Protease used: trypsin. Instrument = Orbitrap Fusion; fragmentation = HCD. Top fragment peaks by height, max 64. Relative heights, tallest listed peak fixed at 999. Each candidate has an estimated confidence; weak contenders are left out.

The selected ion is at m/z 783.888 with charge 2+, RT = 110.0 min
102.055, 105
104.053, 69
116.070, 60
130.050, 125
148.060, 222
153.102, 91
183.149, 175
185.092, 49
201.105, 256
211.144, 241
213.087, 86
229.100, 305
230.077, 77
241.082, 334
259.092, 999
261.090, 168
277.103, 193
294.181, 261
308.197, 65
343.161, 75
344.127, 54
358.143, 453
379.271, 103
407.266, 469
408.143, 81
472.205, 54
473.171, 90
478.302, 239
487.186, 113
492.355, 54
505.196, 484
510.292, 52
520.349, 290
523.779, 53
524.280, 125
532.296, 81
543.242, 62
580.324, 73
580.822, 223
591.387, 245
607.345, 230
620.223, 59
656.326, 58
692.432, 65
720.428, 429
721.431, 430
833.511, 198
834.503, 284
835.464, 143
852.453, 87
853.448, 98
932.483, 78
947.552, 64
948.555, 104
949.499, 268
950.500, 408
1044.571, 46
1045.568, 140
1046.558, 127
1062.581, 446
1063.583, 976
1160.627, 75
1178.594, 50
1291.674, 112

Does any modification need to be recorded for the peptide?
No, nothing to report.

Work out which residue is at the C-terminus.
E, that is, glutamate.

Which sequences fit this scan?
IPPVLAELNDPMEE [0.99]

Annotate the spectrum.
y1 = 148.06, y2 = 277.10, y3 = 408.14, y4 = 505.20, y5 = 620.22, b2 = 211.14, b3 = 308.20, b4 = 407.27, b5 = 520.35, b6 = 591.39, b7 = 720.43, b8 = 833.51, b9 = 947.55, b10 = 1062.58, y1-H2O = 130.05, y2-H2O = 259.09, y4-H2O = 487.19, b10-H2O = 1044.57, a2 = 183.15, a4 = 379.27, a5 = 492.36, a7 = 692.43, internal DP-CO = 185.09, internal PM-CO = 201.11, internal DP = 213.09, internal PM = 229.10, internal ND = 230.08, internal ME = 261.09, internal PPV = 294.18, internal LND = 343.16, internal DPM = 344.13, internal PME = 358.14, internal ELND = 472.21, internal DPME = 473.17, internal PPVLA = 478.30, internal PVLAE = 510.29, internal PPVLAE = 607.35, immonium E = 102.06, immonium M = 104.05

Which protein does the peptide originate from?
DEAD-box ATP-dependent RNA helicase 35 (RH35, Q9LU46), residues 524 to 537 (other genes whose proteins hold it: 6).

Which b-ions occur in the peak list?
b2, b3, b4, b5, b6, b7, b8, b9 and b10.

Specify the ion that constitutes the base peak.
m/z 259.092 = y2-H2O; the last 2 residues (EE), charge 1+ after loss of water.